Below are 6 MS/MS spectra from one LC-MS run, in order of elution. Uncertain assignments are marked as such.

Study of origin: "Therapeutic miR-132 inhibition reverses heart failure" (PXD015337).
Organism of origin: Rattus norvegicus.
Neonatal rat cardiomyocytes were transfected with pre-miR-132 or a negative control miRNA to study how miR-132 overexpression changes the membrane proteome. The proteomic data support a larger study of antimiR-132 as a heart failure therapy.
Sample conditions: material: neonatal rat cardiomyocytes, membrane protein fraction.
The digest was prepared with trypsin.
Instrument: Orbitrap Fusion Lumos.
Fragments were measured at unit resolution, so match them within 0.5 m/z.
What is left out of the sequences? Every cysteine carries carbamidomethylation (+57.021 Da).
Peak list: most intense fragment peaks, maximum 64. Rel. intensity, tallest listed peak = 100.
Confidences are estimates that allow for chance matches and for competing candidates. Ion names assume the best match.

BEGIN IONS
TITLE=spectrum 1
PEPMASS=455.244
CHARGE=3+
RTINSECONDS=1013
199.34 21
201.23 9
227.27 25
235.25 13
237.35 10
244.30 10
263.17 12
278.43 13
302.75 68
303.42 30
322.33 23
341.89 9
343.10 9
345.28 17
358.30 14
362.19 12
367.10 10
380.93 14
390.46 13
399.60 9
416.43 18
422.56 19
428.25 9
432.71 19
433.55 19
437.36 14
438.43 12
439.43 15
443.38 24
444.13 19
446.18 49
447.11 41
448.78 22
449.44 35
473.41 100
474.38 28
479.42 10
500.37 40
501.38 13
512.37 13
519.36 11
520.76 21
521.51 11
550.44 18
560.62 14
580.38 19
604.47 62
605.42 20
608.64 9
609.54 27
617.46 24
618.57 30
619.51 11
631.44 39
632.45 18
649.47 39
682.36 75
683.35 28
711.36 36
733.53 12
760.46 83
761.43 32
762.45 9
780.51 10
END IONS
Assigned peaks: {"y5^2+": 302.75, "b6^2+": 380.93, "y3": 416.43, "b7^2+": 446.18, "precursor-18^3+": 449.44, "y4": 473.41, "y4 iso1": 474.38, "b4": 500.37, "b4 iso1": 501.38, "y5": 604.47, "y5 iso1": 605.42, "b10^2+": 609.54, "b5": 631.44, "b5 iso1": 632.45, "y6": 733.53, "b6": 760.46, "b6 iso1": 761.43}
Rank 1: LRTEMEMGLRK (0.99)
Chemical formula: C56H102N18O17S2
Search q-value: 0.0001
Species: Rattus norvegicus
Precursor neutral mass: 1362.710 Da

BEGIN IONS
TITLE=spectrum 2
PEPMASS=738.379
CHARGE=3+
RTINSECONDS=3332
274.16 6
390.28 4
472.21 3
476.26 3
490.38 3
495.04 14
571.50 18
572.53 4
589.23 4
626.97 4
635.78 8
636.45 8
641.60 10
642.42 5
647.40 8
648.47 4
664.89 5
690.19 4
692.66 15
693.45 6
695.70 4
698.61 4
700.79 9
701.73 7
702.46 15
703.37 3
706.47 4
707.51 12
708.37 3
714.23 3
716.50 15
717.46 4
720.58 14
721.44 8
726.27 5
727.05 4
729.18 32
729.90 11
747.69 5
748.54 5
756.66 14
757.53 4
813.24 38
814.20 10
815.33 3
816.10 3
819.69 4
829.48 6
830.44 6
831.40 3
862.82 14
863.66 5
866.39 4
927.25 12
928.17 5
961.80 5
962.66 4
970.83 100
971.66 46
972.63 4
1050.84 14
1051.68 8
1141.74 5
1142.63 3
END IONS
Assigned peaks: {"b2": 274.16, "b4": 490.38, "y10^2+": 571.50, "b5": 589.23, "y11^2+": 635.78, "y12^2+": 692.66, "y18^3+": 700.79, "b6": 702.46, "b6 iso1": 703.37, "y6": 716.50, "y6 iso1": 717.46, "y13^2+": 756.66, "y14^2+": 813.24, "y15^2+": 862.82, "y16^2+": 927.25, "y17^2+": 970.83, "y18^2+": 1050.84, "y10": 1141.74, "y10 iso1": 1142.63}
Rank 1: ICSEVLQLEPDNVNALKDR (0.99)
Chemical formula: C93H157N27O33S
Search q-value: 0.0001
Species: Rattus norvegicus
Precursor neutral mass: 2212.115 Da

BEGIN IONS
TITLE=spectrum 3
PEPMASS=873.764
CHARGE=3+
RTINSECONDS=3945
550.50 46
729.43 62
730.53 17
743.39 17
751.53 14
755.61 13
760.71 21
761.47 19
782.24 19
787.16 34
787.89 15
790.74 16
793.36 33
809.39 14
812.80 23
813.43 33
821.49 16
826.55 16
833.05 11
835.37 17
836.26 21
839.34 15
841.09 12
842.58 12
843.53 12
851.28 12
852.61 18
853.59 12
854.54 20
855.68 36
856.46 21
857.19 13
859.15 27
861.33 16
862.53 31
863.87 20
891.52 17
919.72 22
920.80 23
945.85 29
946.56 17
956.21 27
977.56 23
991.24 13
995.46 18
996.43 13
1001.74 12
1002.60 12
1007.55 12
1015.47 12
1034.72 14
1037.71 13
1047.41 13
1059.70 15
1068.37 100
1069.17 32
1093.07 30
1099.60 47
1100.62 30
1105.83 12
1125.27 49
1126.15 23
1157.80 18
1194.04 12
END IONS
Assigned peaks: {"y8^2+": 550.50, "y5": 729.43, "y5 iso1": 730.53, "y20^3+": 793.36, "b15^2+": 809.39, "y14^2+": 812.80, "b7": 839.34, "y6": 842.58, "b8": 995.46, "b8 iso1": 996.43, "y7": 1002.60, "y18^2+ or b19^2+": 1068.37, "y8": 1099.60, "y8 iso1": 1100.62, "y19^2+": 1125.27}
Rank 1: EIQNPQERPGLGSNPCIPFFYR (0.90)
Chemical formula: C117H175N33O34S
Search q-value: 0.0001
Species: Rattus norvegicus
Precursor neutral mass: 2618.270 Da

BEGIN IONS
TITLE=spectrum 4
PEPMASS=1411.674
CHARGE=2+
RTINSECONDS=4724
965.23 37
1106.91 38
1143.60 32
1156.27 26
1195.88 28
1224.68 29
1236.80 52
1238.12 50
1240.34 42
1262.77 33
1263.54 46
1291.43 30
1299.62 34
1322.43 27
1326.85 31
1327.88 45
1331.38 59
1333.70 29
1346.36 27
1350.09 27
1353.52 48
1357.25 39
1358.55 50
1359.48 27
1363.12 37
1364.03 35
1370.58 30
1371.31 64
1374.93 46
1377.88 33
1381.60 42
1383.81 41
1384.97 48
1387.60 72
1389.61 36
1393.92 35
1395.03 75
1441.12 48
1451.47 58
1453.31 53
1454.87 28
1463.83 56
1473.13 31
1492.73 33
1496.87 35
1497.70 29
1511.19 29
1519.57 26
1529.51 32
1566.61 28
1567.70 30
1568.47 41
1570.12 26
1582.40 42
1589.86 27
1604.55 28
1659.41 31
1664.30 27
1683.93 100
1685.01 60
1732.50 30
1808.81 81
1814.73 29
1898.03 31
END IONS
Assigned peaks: {"y20^2+": 1156.27, "y11": 1326.85, "y12": 1463.83, "b14": 1567.70, "y14": 1683.93, "y14 iso1": 1685.01, "a16": 1814.73, "y16": 1898.03}
Rank 1: AYNYVGQEVDGYHAFQTLTQIYNK (0.90)
Chemical formula: C129H184N32O40
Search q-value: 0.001
Precursor neutral mass: 2821.333 Da

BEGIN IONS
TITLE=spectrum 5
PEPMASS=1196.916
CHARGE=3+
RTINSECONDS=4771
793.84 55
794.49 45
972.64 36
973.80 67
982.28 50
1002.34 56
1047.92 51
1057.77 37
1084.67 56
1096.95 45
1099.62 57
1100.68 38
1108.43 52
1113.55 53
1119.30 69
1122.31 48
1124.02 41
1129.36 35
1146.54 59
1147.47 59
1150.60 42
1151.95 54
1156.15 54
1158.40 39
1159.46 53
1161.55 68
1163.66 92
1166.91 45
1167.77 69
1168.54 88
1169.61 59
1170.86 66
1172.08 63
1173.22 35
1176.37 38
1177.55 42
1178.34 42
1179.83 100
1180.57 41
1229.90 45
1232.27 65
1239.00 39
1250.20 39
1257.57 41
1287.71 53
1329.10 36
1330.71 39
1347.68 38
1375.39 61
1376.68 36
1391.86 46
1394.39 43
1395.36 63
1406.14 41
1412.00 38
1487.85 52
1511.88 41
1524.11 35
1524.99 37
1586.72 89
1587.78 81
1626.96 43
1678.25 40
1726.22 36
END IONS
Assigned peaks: {"y17^2+ or y9": 982.28, "b19^2+": 1002.34, "y23^2+": 1257.57, "y26^2+": 1406.14, "y14": 1586.72, "y14 iso1": 1587.78, "b16": 1626.96, "b31^2+ or y31^2+": 1678.25}
Rank 1: AYPFVLSANLHGGSLVVNYPYDDNEQGVATYSK (0.90)
Chemical formula: C163H238N40O52
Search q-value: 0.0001
Species: Rattus norvegicus
Precursor neutral mass: 3587.726 Da

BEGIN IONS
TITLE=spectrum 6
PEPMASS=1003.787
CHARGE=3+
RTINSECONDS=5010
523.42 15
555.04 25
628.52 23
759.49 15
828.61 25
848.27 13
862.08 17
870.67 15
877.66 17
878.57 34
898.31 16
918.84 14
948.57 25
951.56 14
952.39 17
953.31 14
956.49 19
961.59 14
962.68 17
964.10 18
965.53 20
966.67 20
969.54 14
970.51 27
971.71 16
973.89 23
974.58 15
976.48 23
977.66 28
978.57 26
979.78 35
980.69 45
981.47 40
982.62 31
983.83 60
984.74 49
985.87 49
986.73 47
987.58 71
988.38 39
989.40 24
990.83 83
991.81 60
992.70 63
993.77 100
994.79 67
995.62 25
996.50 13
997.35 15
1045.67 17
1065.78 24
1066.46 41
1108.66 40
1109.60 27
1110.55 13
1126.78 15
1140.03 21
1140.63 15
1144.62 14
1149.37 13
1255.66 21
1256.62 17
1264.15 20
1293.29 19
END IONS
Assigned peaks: {"y11^2+": 628.52, "y13^2+": 759.49, "b14^2+": 828.61, "b16^2+": 951.56, "y10": 1108.66, "y10 iso1": 1109.60, "b19-18^2+": 1144.62, "y11": 1255.66, "y11 iso1": 1256.62}
Rank 1: EMGVDPDQETYINYVFPCFGSVQSAR (0.60)
Precursor neutral mass: 3008.339 Da